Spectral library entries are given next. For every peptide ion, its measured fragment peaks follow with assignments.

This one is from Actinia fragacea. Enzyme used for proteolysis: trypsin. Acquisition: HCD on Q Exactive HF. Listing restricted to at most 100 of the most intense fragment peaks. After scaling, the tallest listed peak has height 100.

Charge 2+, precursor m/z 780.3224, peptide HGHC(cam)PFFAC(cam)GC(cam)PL
101.072,2%
110.072,5% <imm(H)>
120.081,3% <imm(F)>
129.103,3%
133.043,14% <imm(C(cam))>
136.076,7%
147.077,5%
147.113,2%
175.119,4%
183.149,3%
185.129,10%
195.088,3% <b2>
204.098,2%
215.140,3%
218.060,4%
229.155,100% <y2>
232.075,3%
235.086,5%
249.160,3%
253.191,2%
277.155,2%
287.081,2%
288.119,2%
289.097,2% <internal AC(cam)G>
298.097,3%
298.213,16%
301.114,2%
306.123,3%
314.136,5% <b3-18>
319.125,10%
332.147,4% <b3>
336.120,2%
350.096,3%
355.119,2% <internal GHC(cam)>
368.654,4% <b6^2+>
371.175,2% <y3-18>
378.091,9% <internal C(cam)GC(cam)>
383.113,5%
389.186,6% <y3>
401.169,2%
421.134,2%
428.189,3%
434.285,2%
442.188,7% <b7^2+>
449.129,2% <internal AC(cam)GC(cam)>
462.280,2%
463.234,2% <internal PFFA>
464.181,4% <a4>
477.706,7% <b8^2+>
482.189,14%
483.192,21%
486.219,2%
492.178,17% <b4>
512.217,3%
540.729,3%
543.726,3%
557.720,5% <b9^2+>
575.354,1%
578.264,2%
586.230,3% <b10^2+>
594.745,5%
596.276,6%
611.781,7%
620.742,5%
623.266,2% <internal PFFAC(cam)>
652.248,5%
660.307,61%
666.244,3% <b11^2+>
682.335,2%
697.314,3%
708.303,3% <a6>
736.297,7% <b6>
811.378,2%
812.325,2%
819.486,2%
819.992,3%
840.315,2%
855.371,4% <a7>
857.346,1%
882.413,2%
883.367,10% <b7>
926.408,3% <a8>
954.403,15% <b8>
977.374,2%
981.573,4%
1010.470,2%
1023.424,2%
1082.102,2%
1114.432,4% <b9>
1125.500,2%
1143.459,2% <a10>
1153.445,3% <b10-18>
1171.455,8% <b10>
1188.478,3%
1222.558,7%
1240.475,9%
1303.491,8% <a11>
1314.461,2%
1319.604,3%
1331.486,16% <b11>
Est. probability: 99%

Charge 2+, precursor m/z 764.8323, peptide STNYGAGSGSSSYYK
103.932,3%
116.071,5%
118.161,4%
129.103,17% <y1-18>
130.087,6% <y1-17>
136.076,19% <imm(Y)>
143.082,6%
147.113,17% <y1>
159.077,3%
161.092,11% <a2>
171.077,21% <b2-18>
175.120,4%
189.087,15% <b2>
191.349,5%
201.088,3%
216.098,7% <internal TN>
221.093,5% <internal YG>
226.083,3%
230.114,8%
233.092,5%
248.161,8%
250.119,33% <internal NY-28>
258.110,4%
260.197,13%
275.136,6% <a3>
277.119,5%
278.114,15% <internal NY>
285.120,23% <b3-18>
294.182,3%
299.139,3%
303.130,30% <b3>
310.176,16% <y2>
318.108,5%
331.162,3%
335.135,9% <internal NYG>
341.146,11%
341.220,3%
348.156,6%
359.156,23%
363.131,3%
389.148,3%
405.178,7%
406.173,4% <internal NYGA>
407.266,27%
417.177,4%
420.153,4%
421.172,4%
427.218,5%
428.252,3%
438.198,10% <a4>
446.168,3%
448.185,3% <b4-18>
460.220,3%
461.204,8%
466.194,7% <b4>
470.170,3%
473.240,15% <y3>
478.230,17%
480.254,4%
487.194,3%
488.178,6%
488.215,16%
506.225,58%
523.217,3% <b5>
536.309,8%
549.234,3%
559.218,4%
560.271,10% <y4>
573.304,3%
574.288,7%
576.242,3% <b6-18>
577.227,4% <b6-17>
590.222,3%
591.314,14%
594.253,3% <b6>
601.298,11%
607.346,4%
619.309,23%
647.303,10% <y5>
662.278,3% <y13-17^2+>
664.370,6%
701.327,14%
721.426,38%
734.334,7% <y6>
736.290,4%
746.376,4%
747.405,20%
791.357,24% <y7>
878.389,21% <y8>
899.365,3%
917.395,4% <y9-18>
935.410,72% <y9>
1006.447,36% <y10>
1027.448,3%
1045.460,7% <y11-18>
1063.468,100% <y11>
1226.531,29% <y12>
1236.517,3%
1323.552,4% <y13-17>
1340.575,7% <y13>
Est. probability: 99%

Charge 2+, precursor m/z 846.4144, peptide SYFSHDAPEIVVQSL
101.071,23% <imm(Q)>
120.081,22% <imm(F)>
132.101,23% <y1>
142.309,9%
147.112,17%
178.682,11%
189.364,9%
199.144,12% <internal VV>
201.123,10% <y2-18>
209.931,29%
209.944,40%
216.097,14% <internal QS>
219.133,19% <y2>
219.148,11%
223.107,12% <a2>
228.133,58% <internal VQ>
229.081,18%
244.092,36%
246.107,14%
247.143,15%
294.180,43%
303.785,19%
314.135,10%
315.164,12% <internal VQS>
329.180,40% <y3-18>
330.911,10%
340.547,10%
347.190,14% <y3>
352.470,11%
353.181,53%
357.138,69%
405.211,25%
423.222,22%
424.217,37%
470.222,34%
472.001,11%
515.979,10%
527.634,11%
528.032,10%
553.258,63%
560.255,15%
571.267,10%
574.253,23% <b10^2+>
604.249,15% <b5-18>
607.338,10%
618.171,11%
622.382,10%
623.789,14% <b11^2+>
682.301,14%
737.283,42% <b6>
747.806,11%
790.310,19% <b7-18>
808.321,91% <b7>
816.074,11%
869.925,11%
983.533,11%
1034.417,88% <b9>
1147.501,100% <b10>
1228.566,12% <b11-18>
1246.566,74% <b11>
1345.626,36% <b12>
1346.649,15%
1589.251,14%
Est. probability: 99%

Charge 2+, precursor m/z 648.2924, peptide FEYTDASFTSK
101.071,9%
102.055,15% <imm(E)>
104.053,4%
110.071,12%
120.081,100% <imm(F)>
129.066,4%
129.102,19% <y1-18>
130.050,5%
130.086,5% <y1-17>
133.043,8%
136.075,38% <imm(Y)>
143.118,4%
147.112,13% <y1>
148.060,7%
156.077,3%
159.091,4%
169.097,3%
171.076,3% <internal TS-18>
171.112,4%
173.092,4%
173.128,4%
175.118,9%
181.565,3%
185.092,4%
186.091,6%
186.123,12%
189.087,4% <internal TS>
199.071,4% <internal TD-18>
199.107,3%
201.087,3%
201.123,9%
204.133,3%
210.693,6%
210.705,7%
211.143,4%
215.138,18%
217.081,7% <internal TD>
226.081,3%
227.102,3%
229.118,4%
231.112,4%
234.144,10% <y2>
235.107,3% <internal SF>
237.123,4% <internal YT-28>
240.134,5%
243.133,12%
244.093,5%
245.092,4%
245.128,5%
249.123,84% <a2>
253.092,3%
258.144,5%
260.197,4%
265.118,9% <internal YT>
277.117,52% <b2>
291.357,3%
298.175,5%
303.786,5%
335.190,13% <y3>
353.217,5%
359.134,8%
371.174,4%
371.227,6%
373.207,3%
389.148,4%
413.203,3%
445.241,4%
474.264,6%
482.260,9% <y4>
501.265,4%
503.294,7%
515.260,3%
569.291,9% <y5>
604.307,11%
637.327,6%
640.328,18% <y6>
663.307,3%
680.321,5%
689.247,4%
698.366,3%
751.370,9%
755.354,25% <y7>
779.398,3%
795.392,4%
838.390,5% <y8-18>
856.402,30% <y8>
864.453,7%
894.513,5%
922.506,8%
926.444,6%
965.500,5%
971.958,3%
1001.451,5% <y9-18>
1019.465,46% <y9>
1050.544,5%
1052.533,15%
1130.497,4% <y10-18>
1148.505,11% <y10>
1157.310,3%
1181.577,5%
Est. probability: 99%

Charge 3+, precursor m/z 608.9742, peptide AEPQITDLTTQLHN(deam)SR
101.071,23% <imm(Q)>
102.055,34% <imm(E)>
105.066,19%
110.071,31% <imm(H)>
112.843,8%
115.087,21%
120.081,27%
127.050,8%
129.065,10%
129.102,41%
133.043,12%
136.075,37%
147.112,20%
155.081,19%
159.076,10%
159.091,14%
173.091,45% <a2>
173.128,10%
175.118,18% <y1>
185.091,9%
187.144,48%
197.128,17%
198.123,20%
199.070,12%
201.086,23% <b2>
201.123,30%
213.086,14%
214.154,11%
215.138,28%
216.097,41%
217.082,12%
223.107,28%
226.118,100%
227.102,14%
229.119,15%
229.154,57%
243.133,10%
257.621,9% <y4^2+>
260.138,8%
262.150,41% <y2>
286.138,9%
288.134,18%
288.202,11%
298.139,8% <b3>
303.775,9%
303.790,9%
330.164,18% <internal ITD>
339.203,23% <internal PQI>
341.217,24%
377.176,18% <y3>
389.182,9%
417.721,10%
428.717,10% <y7^2+>
442.209,9%
444.757,8%
466.277,10%
479.240,8% <y8^2+>
513.250,11%
514.234,37% <y4>
526.776,8% <y9-18^2+>
535.288,8%
535.784,9% <y9^2+>
536.277,9%
536.604,16%
536.768,8%
542.279,35% <y14^3+>
542.615,45% <y14^3+ M+1>
547.251,8%
555.274,14% <internal PQITD>
615.303,11%
627.318,24% <y5>
643.818,27% <y11^2+>
681.329,17%
700.357,27% <y12^2+>
723.860,13%
729.444,21%
746.375,16%
755.377,26% <y6>
764.384,15% <y13^2+>
769.396,9%
795.400,8%
813.415,12%
816.475,25%
856.423,23% <y7>
888.497,19%
915.461,9%
921.454,9%
957.469,34% <y8>
966.462,13%
976.479,9%
988.517,11%
1002.562,34%
1003.531,25%
1030.938,8%
1185.575,17% <y10>
1222.437,8%
1222.595,8%
1286.627,12% <y11>
1300.401,8%
1399.726,10%
Est. probability: 99%